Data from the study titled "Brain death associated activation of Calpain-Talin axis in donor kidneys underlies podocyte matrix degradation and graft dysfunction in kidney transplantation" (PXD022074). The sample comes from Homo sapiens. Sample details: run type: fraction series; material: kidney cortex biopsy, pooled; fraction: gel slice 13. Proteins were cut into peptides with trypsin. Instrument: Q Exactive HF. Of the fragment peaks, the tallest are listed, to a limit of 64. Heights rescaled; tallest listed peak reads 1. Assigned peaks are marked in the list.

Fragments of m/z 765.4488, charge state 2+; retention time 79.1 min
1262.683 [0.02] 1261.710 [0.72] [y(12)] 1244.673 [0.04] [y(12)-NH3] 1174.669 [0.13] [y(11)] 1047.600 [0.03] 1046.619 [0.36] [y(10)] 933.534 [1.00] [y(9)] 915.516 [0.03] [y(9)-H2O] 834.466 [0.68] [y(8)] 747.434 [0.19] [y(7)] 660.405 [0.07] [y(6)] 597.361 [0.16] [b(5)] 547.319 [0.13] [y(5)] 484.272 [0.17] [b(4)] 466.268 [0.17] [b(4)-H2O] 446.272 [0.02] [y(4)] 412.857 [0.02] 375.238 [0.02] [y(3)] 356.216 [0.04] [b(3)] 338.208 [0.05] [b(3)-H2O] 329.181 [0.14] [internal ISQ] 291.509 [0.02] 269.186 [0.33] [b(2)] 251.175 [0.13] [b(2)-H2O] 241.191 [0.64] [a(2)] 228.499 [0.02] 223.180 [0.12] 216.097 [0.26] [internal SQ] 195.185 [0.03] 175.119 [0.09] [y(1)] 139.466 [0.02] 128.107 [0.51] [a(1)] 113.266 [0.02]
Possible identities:
* (+42.01)-LISQIVSSITASLR (80%)
* anything else (20%)
Observed mass: 1528.883 Da